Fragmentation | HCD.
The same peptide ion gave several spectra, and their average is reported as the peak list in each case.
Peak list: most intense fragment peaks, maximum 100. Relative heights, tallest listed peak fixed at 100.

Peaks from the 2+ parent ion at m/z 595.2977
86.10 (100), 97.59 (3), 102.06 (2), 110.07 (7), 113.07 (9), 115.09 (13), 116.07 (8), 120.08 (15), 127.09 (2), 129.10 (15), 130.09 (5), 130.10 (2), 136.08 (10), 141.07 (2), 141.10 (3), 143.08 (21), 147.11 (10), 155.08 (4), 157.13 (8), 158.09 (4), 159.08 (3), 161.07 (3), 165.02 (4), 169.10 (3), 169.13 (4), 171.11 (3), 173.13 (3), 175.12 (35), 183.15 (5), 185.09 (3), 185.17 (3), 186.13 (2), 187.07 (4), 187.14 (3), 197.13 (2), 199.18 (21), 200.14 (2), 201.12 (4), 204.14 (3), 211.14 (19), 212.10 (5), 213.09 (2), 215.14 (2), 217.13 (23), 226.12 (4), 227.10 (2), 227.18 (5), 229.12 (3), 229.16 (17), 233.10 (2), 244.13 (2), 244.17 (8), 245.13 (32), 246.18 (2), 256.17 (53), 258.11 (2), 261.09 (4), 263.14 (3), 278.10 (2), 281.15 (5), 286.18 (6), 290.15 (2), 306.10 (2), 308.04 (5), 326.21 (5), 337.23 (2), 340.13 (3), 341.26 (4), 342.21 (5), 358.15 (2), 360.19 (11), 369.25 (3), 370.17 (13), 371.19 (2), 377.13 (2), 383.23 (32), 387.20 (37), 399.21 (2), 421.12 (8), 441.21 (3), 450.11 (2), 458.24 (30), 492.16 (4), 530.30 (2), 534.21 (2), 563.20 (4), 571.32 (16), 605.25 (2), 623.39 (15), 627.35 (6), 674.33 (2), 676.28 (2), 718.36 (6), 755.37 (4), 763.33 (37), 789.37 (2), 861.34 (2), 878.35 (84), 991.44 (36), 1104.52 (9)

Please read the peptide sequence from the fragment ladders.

Precursor m/z 595.2977 at 2+ works out to 1188.581 Da neutral mass.

y series | from C-terminus | start H2O + H+ (19.018):
y1 175.12: +156.10 = R
y2 290.15: +115.03 = D
y3 387.20: +97.05 = P
y4 458.24: +71.04 = A
y5 571.32: +113.08 = L/I
Subtracting the last y ion from MH+: 618.27 = a gap, left open

The b-ion series, read from the N-terminus, with a start of 1.007 (one proton):
b2 143.08: +142.07 = perhaps A + A
b3 256.17: +113.09 = L/I
b4 369.25: +113.08 = L/I

Across the two ladders, b 369.25 to the complement of y 571.32: 250.03 = possibly C + M(+15.99) (order not shown)

Sequence with mass gaps: <gap 142.07>LL<gap 250.03>LAPDR. L stands for leucine or isoleucine, which have the same mass.

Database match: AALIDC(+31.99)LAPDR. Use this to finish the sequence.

142.07 Da is AA, whose residues add up to 142.074.
250.03 Da is DC(+31.99), whose residues add up to 250.026.
The whole peptide comes to 1188.581 Da, against 1188.581 measured.

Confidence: 99%
Fragment assignments: 86.10 immonium L/I; 115.09 a2; 143.08 b2; 158.09 y1-NH3; 175.12 y1; 256.17 b3; 290.15 y2; 341.26 a4; 342.21 internal LID; 369.25 b4; 370.17 y3-NH3; 387.20 y3; 441.21 y4-NH3; 458.24 y4; 571.32 y5